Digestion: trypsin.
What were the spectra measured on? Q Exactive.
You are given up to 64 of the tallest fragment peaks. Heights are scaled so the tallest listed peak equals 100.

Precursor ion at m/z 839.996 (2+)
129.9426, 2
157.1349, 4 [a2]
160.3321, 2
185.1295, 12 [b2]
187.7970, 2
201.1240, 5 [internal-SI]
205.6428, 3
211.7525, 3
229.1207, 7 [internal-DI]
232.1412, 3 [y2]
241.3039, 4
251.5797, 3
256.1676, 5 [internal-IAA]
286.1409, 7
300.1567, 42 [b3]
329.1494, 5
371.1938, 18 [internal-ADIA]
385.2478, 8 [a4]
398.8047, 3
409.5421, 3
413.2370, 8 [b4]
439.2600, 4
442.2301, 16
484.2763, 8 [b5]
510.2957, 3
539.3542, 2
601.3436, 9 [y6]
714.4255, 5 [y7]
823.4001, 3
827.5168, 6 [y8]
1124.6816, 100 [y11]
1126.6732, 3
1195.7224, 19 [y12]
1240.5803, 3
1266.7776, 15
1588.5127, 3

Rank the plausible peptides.
LADIAAPSILLGQAIGR
Confidence: 99%